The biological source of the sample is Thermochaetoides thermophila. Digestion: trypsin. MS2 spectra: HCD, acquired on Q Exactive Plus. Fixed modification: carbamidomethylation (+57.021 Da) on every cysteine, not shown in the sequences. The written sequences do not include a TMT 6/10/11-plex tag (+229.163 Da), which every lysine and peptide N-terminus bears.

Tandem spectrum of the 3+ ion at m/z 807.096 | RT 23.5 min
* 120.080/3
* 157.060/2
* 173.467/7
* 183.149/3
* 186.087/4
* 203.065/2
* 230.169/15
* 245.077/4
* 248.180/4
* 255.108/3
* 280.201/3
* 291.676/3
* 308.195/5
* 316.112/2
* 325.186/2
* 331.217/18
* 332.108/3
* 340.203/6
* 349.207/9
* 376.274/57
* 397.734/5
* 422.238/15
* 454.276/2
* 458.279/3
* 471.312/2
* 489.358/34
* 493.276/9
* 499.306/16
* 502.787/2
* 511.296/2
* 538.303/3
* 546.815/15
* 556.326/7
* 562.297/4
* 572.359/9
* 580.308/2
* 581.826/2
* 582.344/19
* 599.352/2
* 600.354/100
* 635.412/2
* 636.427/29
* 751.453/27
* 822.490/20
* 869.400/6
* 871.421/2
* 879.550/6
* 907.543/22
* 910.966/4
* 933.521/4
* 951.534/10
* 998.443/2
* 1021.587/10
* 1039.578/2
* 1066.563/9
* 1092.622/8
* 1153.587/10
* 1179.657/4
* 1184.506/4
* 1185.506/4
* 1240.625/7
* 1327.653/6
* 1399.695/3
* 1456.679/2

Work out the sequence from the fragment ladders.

Precursor m/z = 807.096, charge = 3+, neutral mass = 2418.266 Da.

Start at 19.018 (water plus a proton) and follow the y series from the C-terminus:
y1 376.274: +357.256 = K(+229.16)
y2 489.358: +113.084 = L/I
y3 636.427: +147.069 = F
y4 751.453: +115.026 = D
y5 822.490: +71.037 = A
y6 951.534: +129.044 = E
y7 1066.563: +115.029 = D
y8 1153.587: +87.024 = S
y9 1240.625: +87.038 = S
y10 1327.653: +87.028 = S
Remaining mass between the last y ion and MH+: 1091.62 = a gap that this step does not resolve

b series, reading in from the N-terminus, initial value a proton (1.007):
b1 331.217: +330.210 = T with the terminal +229.16
b3 499.306: +168.089 = possibly A + P (order not shown)
b4 600.354: +101.048 = T
b 907.543: +307.189 = a gap that this step does not resolve
b 1021.587: +114.044 = N
b 1092.622: +71.035 = A
b 1179.657: +87.035 = S

What the steps support is T[168.089 Da]T[307.189 Da]NASSSDEADFLK; they leave the rest open. L is written for L/I.

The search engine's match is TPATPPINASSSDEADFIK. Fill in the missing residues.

Gap 168.089 -> PA (168.090)
Gap 307.189 -> PPI (307.190)
Its calculated mass is 2418.268 Da, and the precursor gives 2418.266.

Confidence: 99%
Peaks accounted for: 600.354 (b4), 376.274 (y1), 489.358 (y2), 636.427 (y3), 751.453 (y4), 907.543 (b7), 822.490 (y5), 582.344 (b4-18), 331.217 (b1), 499.306 (b3), 230.169 (tag ion), 422.238 (internal PPIN), 1021.587 (b8), 1153.587 (y8), 951.534 (y6), 572.359 (a4), 493.276 (internal PPINA), 1066.563 (y7), 1092.622 (b9), 1240.625 (y9), 1327.653 (y10), 879.550 (a7), 308.195 (internal PPI), 245.077 (internal DE), 1179.657 (b10), 186.087 (internal NA), 933.521 (y6-18), 120.080 (imm. F), 332.108 (internal SDE), 471.312 (a3), 580.308 (internal PPINAS), 316.112 (internal DEA), 203.065 (internal SD), 325.186 (internal PIN)